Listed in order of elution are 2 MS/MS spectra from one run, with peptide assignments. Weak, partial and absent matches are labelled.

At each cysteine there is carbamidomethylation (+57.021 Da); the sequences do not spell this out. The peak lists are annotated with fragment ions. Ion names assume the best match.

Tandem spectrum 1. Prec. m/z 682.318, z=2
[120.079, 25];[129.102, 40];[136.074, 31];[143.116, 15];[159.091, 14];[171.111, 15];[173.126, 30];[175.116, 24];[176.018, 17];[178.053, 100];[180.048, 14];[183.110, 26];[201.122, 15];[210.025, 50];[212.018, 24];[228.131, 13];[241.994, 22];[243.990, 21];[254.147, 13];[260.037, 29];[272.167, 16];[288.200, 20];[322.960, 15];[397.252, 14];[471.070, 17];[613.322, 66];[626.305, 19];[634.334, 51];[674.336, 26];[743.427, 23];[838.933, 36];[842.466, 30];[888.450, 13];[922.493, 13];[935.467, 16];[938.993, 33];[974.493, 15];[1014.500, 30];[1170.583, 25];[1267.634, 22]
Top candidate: unidentified

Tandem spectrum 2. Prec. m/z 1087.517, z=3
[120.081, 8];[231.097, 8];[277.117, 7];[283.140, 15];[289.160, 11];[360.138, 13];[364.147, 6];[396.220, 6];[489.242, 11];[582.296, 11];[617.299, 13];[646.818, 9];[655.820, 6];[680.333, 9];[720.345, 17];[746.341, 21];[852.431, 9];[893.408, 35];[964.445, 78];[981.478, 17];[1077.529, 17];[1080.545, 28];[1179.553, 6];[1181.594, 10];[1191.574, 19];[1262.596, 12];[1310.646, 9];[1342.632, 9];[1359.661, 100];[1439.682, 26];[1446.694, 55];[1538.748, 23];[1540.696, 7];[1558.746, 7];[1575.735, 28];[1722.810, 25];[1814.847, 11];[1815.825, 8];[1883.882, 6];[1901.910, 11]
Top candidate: not identified

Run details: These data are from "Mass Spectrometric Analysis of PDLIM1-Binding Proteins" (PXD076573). Biological source: Homo sapiens. Experimental condition: strain: HTR8/SVneo; material: cell lysate; extract: immunoprecipitation (protein A/G beads), SDS-PAGE. The proteins underwent trypsin digestion. How were the spectra acquired? On LTQ Orbitrap Elite, using HCD.